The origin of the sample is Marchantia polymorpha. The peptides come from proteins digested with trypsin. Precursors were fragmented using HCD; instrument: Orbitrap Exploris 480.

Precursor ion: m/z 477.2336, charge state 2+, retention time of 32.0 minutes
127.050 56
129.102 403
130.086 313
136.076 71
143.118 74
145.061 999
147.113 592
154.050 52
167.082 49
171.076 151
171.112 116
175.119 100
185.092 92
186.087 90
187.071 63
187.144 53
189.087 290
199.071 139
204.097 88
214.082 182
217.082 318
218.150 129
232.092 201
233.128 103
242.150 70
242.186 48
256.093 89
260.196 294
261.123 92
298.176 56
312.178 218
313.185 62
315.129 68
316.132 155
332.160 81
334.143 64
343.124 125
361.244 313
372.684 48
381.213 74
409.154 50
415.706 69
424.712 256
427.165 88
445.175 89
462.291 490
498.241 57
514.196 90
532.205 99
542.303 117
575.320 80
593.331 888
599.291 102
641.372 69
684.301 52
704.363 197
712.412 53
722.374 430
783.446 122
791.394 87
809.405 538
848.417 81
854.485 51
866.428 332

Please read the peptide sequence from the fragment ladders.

The precursor at m/z 477.2336, charge 2+, has a neutral mass of 952.453 Da.

y series | from C-terminus | start H2O + H+ (19.018):
y1 147.113: +128.095 = K
y2 260.196: +113.083 = L/I
y3 361.244: +101.048 = T
y4 462.291: +101.047 = T
y5 593.331: +131.040 = M
y6 722.374: +129.043 = E
y7 809.405: +87.031 = S
y8 866.428: +57.023 = G
Step from the last y ion to MH+: 87.03 = S

From the N-terminus, the b series, with one proton (1.007) as its origin:
b2 145.061: +144.054 = a mass that would fit G + S
b3 232.092: +87.031 = S

Spectrum assigned to SGSEMTTLK (calc. 952.454 Da). The masses do not tell L from I, so that choice is not read from the ladders.

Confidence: 99%
Annotation: 127.050: b2-H2O, 129.102: y1-H2O, 130.086: y1-NH3, 145.061: b2, 147.113: y1, 189.087: int(SE-CO), 199.071: int(SE-H2O), 204.097: a3, 214.082: b3-H2O, 217.082: int(SE), 232.092: b3, 242.186: y2-H2O, 260.196: y2, 316.132: int(MTT-H2O), 334.143: int(MTT), 343.124: b4-H2O, 361.244: y3, 424.712: y8-H2O^2+, 462.291: y4, 575.320: y5-H2O, 593.331: y5, 704.363: y6-H2O, 722.374: y6, 791.394: y7-H2O, 809.405: y7, 848.417: y8-H2O, 866.428: y8